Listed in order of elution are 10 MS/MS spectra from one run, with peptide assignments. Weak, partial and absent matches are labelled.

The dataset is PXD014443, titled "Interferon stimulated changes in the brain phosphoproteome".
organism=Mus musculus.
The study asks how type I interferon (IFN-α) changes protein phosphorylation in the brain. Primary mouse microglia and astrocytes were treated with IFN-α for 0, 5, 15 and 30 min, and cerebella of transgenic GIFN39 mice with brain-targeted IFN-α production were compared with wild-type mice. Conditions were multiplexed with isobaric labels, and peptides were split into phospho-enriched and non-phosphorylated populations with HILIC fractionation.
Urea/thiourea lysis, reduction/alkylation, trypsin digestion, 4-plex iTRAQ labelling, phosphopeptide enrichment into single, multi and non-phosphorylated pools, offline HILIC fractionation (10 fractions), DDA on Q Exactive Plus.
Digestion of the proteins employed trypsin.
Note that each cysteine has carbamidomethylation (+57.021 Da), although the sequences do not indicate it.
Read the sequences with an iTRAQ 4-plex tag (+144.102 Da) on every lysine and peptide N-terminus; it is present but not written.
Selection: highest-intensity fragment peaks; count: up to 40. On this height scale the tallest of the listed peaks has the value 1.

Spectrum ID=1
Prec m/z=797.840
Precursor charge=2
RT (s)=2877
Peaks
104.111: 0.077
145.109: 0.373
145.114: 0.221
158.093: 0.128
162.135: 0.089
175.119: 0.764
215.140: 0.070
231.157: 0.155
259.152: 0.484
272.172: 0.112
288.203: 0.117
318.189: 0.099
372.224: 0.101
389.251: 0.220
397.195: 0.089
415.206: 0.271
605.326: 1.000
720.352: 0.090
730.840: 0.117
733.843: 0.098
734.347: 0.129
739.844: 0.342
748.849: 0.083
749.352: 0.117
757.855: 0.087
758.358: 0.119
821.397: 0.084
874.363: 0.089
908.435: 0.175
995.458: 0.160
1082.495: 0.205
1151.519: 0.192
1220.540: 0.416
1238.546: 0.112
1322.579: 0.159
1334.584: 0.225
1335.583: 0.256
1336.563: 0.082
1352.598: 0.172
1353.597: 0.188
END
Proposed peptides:
* NSS[Phospho]SSSTDSETLR [strong, 90%]
* NS[Phospho]SSSSTDSETLR [very weak, 5%]
Molecular formula: C55[13C]3H100N18[15N]O31P
Matched intensity: 64%
Order not shown by the fragments: S2-S3, S9-E10
Interpreted peaks, assuming the first:
intact tag 145.109
y1-NH3 158.093
y1 175.119
TL internal 215.140
a1 231.157
b1 259.152
y2 288.203
a2 318.189
y3-NH3 372.224
y3 389.251
b3-H3PO4 415.206
y5 605.326
y6 720.352
p-H3PO4++ 748.849
p-H3PO4++ isotope 749.352
y7 821.397
y8 908.435
y9 995.458
y10 1082.495
y11-H3PO4 1151.519
y12-H3PO4 1238.546
b12-H3PO4 1322.579

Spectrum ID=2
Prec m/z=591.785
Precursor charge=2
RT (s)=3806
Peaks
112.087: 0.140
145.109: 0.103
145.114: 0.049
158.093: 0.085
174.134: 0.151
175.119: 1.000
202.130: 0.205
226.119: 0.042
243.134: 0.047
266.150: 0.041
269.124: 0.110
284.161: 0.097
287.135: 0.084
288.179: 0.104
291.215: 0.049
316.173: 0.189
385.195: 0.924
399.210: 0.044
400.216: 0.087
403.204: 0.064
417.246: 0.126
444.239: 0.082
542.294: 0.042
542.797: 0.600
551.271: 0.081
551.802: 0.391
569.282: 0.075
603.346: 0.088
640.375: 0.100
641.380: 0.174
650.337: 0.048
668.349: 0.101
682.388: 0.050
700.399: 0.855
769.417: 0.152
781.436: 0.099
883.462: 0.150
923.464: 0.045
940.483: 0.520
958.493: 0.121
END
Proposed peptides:
* GNS[Phospho]PSVLER [very strong, 99%]
Molecular formula: C43[13C]3H80N14[15N]O19P
Matched intensity: 74%
Order not shown by the fragments: S5-V6, L7-E8
Interpreted peaks:
imm. R-NH3 112.087
intact tag 145.109
y1-NH3 158.093
a1 174.134
y1 175.119
b1 202.130
LE internal 243.134
PSV-H2O internal 266.150
PSV internal 284.161
y2-NH3 287.135
a2 288.179
b2 316.173
b3-H3PO4 385.195
y3-NH3 400.216
y3 417.246
p-H3PO4++ 542.797
b5-H3PO4 569.282
y5 603.346
b6-H3PO4 668.349
y6-H2O 682.388
y6 700.399
y7-H3PO4 769.417
b7-H3PO4 781.436
y8-H3PO4 883.462

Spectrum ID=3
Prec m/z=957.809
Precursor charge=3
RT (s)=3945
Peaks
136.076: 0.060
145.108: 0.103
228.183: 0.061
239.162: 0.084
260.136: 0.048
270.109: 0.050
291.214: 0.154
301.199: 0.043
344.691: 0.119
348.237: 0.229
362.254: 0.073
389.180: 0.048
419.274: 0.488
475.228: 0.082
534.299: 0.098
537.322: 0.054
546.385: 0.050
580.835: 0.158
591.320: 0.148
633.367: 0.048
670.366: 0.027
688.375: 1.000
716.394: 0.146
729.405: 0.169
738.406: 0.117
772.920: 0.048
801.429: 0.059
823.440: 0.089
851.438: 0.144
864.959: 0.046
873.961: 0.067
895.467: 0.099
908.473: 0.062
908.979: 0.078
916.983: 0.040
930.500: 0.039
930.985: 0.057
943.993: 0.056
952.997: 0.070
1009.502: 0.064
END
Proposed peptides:
* DEGKKT[Phospho]SLSDSTTSAYPGDAGK [moderate, 65%]
* DEGKKTS[Phospho]LSDSTTSAYPGDAGK [very weak, 30%]
Interpreted peaks, assuming the first:
imm. Y 136.076
intact tag 145.108
b1 260.136
PGD internal 270.109
y1 291.214
y6++ 344.691
y2 348.237
b2 389.180
y3 419.274
y4 534.299
b6-H3PO4++ 537.322
b7-H3PO4++ 580.835
y5 591.320
y6-H2O 670.366
y6 688.375
b10-H3PO4++ 738.406
y7 851.438
y9 1009.502

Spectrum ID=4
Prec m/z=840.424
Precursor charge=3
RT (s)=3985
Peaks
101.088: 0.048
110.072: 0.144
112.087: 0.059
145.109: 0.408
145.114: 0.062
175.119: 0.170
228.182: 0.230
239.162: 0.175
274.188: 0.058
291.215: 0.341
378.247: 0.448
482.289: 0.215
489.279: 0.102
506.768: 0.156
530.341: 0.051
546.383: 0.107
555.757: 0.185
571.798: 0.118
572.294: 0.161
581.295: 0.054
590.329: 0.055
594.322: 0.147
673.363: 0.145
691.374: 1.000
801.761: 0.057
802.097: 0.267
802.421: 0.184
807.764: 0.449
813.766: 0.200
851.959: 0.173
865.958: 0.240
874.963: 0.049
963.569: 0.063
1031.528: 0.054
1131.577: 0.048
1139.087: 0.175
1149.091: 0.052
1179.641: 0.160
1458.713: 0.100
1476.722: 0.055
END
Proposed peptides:
* ALS[Phospho]RSNEQMVSEKPSESK [weak, 45%]
* ALSRS[Phospho]NEQMVSEKPSESK [weak, 45%]
Interpreted peaks, assuming the first:
imm. R-NH3 112.087
intact tag 145.109
y1-NH3 274.188
y1 291.215
y2 378.247
y6++ 482.289
y3-H2O 489.279
b8-H3PO4++ 506.768
b8++ 555.757
b9-H3PO4++ 572.294
y8++ 590.329
y4 594.322
y5-H2O 673.363
y5 691.374
p-H3PO4+++ 807.764
b13-H3PO4++ 865.958
y6 963.569
y8 1179.641
b12-H3PO4 1458.713

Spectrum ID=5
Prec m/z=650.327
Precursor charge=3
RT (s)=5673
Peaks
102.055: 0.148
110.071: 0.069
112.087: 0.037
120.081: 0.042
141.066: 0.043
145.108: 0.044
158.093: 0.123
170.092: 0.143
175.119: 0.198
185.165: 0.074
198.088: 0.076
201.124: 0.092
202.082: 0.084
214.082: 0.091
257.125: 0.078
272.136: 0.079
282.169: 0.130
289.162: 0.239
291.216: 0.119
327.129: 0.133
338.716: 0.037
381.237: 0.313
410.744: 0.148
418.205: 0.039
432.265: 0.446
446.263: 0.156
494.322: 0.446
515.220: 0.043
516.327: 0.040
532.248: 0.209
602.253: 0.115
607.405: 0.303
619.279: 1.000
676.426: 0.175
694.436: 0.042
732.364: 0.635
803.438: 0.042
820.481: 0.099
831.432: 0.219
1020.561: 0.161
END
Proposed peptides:
* HVILSGS[Phospho]AEVISNEGGR [strong, 95%]
Molecular formula: C76[13C]3H134N24[15N]O30P
Matched intensity: 80%
Order not shown by the fragments: G6-E9
Interpreted peaks:
imm. E 102.055
imm. H 110.071
imm. R-NH3 112.087
intact tag 145.108
y1-NH3 158.093
y1 175.119
LS internal 201.124
SN internal 202.082
y3-NH3 272.136
b1 282.169
y3 289.162
b5-H2O++ 338.716
b2 381.237
b7-H3PO4++ 410.744
y4 418.205
b8-H3PO4++ 446.263
b3 494.322
y5-NH3 515.220
y5 532.248
y6-NH3 602.253
b4 607.405
y6 619.279
b5-H2O 676.426
b5 694.436
y7 732.364
b7-H3PO4 820.481
y8 831.432
b9-H3PO4 1020.561

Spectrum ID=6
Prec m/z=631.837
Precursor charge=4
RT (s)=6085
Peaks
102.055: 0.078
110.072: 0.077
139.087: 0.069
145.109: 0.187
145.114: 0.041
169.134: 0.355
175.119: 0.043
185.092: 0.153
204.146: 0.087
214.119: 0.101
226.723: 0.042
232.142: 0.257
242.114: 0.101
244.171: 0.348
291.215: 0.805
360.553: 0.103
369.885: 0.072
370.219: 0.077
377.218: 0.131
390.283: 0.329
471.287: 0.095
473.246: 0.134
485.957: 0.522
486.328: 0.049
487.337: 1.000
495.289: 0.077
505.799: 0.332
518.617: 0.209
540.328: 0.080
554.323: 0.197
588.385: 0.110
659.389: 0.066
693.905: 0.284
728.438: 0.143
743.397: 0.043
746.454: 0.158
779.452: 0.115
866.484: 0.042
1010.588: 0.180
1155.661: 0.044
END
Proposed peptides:
* SPSGPVKS[Phospho]PPLS[Phospho]PVGTTPVK [very strong, 98%]
Molecular formula: C99[13C]9H184N25[15N]3O36P2
Matched intensity: 64%
Order not shown by the fragments: P2-G4, P5-K7, S8-V14, G15-T16
Interpreted peaks:
intact tag 145.109
PS internal 185.092
a1 204.146
b1 232.142
PSG internal 242.114
y3++ 244.171
y1 291.215
y2 390.283
b7++ 471.287
b4 473.246
y3 487.337
b8-H3PO4++ 505.799
b9-H3PO4++ 554.323
y4 588.385
b11-H3PO4++ 659.389
y6-H2O 728.438
y13-H3PO4++ 743.397
y6 746.454
b8-H3PO4 1010.588

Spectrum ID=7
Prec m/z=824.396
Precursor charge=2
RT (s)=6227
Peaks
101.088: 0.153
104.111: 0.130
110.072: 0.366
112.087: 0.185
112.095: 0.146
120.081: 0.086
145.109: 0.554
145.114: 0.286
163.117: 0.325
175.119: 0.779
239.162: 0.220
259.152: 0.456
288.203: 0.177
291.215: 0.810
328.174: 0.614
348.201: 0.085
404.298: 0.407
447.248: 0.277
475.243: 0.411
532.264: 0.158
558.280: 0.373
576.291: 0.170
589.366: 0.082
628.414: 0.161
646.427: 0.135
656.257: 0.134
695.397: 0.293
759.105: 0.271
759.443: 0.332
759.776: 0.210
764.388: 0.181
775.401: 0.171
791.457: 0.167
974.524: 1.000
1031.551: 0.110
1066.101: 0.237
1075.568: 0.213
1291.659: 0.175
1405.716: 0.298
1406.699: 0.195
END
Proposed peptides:
* NS[Phospho]FTPLSSSNTIR [very strong, 99%]
Molecular formula: C64[13C]3H111N19[15N]O26P
Matched intensity: 46%
Order not shown by the fragments: S2-F3, P5-L6, S7-T11
Interpreted peaks:
imm. R-NH3 112.087
imm. F 120.081
intact tag 145.109
y1 175.119
b1 259.152
y2 288.203
b2-H3PO4 328.174
b3-H3PO4 475.243
b4-H3PO4 576.291
b4-H2O 656.257
y7 764.388
p-H3PO4++ 775.401
y9 974.524
y10 1075.568
y12-H3PO4 1291.659

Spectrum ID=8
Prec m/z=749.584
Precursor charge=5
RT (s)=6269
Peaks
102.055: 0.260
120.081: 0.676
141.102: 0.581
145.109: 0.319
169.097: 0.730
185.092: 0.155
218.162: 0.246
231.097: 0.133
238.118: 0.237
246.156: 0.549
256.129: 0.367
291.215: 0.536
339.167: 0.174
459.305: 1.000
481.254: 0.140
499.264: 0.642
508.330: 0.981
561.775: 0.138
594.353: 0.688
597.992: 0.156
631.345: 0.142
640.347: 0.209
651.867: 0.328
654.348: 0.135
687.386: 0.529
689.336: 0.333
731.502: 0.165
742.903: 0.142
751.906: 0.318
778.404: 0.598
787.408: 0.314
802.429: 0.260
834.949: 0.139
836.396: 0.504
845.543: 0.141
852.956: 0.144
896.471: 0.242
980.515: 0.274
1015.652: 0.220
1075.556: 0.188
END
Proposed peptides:
* TPSS[Phospho]PSKSPASFEIPASTTEADGDGLNKPAK [moderate, 65%]
* TPS[Phospho]SPSKSPASFEIPASTTEADGDGLNKPAK [very weak, 20%]
* TPSSPSKS[Phospho]PASFEIPASTTEADGDGLNKPAK [very weak, 10%]
Interpreted peaks, assuming the first:
imm. E 102.055
imm. F 120.081
PA-CO internal 141.102
intact tag 145.109
PA internal 169.097
PS internal 185.092
a1 218.162
TE internal 231.097
SPA-H2O internal 238.118
b1 246.156
SPA internal 256.129
y1 291.215
y3 459.305
b4-H3PO4 499.264
y7++ 508.330
b8-H2O++ 561.775
y9++ 594.353
y10++ 651.867
y11++ 687.386
b11-H2O++ 689.336
y4 731.502
y12-H2O++ 742.903
y12++ 751.906
b13-H3PO4++ 787.408
y13++ 802.429
b13++ 836.396
y5 845.543
y14++ 852.956
y15++ 896.471
y17++ 980.515
y7 1015.652

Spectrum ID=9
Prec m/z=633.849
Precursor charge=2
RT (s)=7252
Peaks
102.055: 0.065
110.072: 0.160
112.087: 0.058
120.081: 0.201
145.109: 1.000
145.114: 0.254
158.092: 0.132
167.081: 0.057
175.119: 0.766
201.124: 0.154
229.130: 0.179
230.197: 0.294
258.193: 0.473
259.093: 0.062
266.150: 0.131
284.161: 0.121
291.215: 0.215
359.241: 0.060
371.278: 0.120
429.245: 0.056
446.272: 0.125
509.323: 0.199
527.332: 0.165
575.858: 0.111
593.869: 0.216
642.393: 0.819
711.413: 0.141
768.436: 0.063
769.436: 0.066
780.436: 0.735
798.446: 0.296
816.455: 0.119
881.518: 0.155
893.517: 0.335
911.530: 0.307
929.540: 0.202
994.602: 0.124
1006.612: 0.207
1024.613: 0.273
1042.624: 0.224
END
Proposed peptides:
* ILSS[Phospho]PVSLAR [very strong, 98%]
Molecular formula: C50[13C]3H96N14[15N]O18P
Matched intensity: 58%
Order not shown by the fragments: S3-S4, P5-V6, L8-A9
Interpreted peaks:
imm. R-NH3 112.087
intact tag 145.109
y1-NH3 158.092
y1 175.119
LS internal 201.124
y2-NH3 229.130
a1 230.197
b1 258.193
PVS-H2O internal 266.150
PVS internal 284.161
y3 359.241
b2 371.278
y4-NH3 429.245
y4 446.272
b4-H3PO4 527.332
y6 642.393
y7-H3PO4 711.413
y8-H3PO4 798.446
y9-H3PO4 911.530
b9-H3PO4 994.602

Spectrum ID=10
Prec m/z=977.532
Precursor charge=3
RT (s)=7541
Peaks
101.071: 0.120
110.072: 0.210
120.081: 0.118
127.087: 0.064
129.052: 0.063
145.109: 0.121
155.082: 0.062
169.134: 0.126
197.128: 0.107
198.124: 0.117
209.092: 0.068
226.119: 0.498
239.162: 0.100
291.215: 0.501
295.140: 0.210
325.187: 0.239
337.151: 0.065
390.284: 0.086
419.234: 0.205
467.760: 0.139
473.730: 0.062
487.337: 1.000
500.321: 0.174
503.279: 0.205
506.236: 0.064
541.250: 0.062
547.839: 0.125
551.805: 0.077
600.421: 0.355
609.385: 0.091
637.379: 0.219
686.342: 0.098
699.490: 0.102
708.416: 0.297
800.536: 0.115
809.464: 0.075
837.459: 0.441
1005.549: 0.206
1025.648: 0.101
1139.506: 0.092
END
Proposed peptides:
* LLEHAEPAPVQPQPSS[Phospho]PQTVLPVK [moderate, 80%]
* LLEHAEPAPVQPQPS[Phospho]SPQTVLPVK [very weak, 15%]
Interpreted peaks, assuming the first:
imm. Q 101.071
imm. H 110.072
intact tag 145.109
PV-CO internal 169.134
PV internal 197.128
QP-CO internal 198.124
QP internal 226.119
y1 291.215
PVQ internal 325.187
y2 390.284
b6++ 419.234
b7++ 467.760
y3 487.337
b3 500.321
b8++ 503.279
y9-H3PO4++ 547.839
b9++ 551.805
y4 600.421
a4 609.385
b4 637.379
y5 699.490
b5 708.416
y6 800.536
a6 809.464
b6 837.459
b8 1005.549
y8 1025.648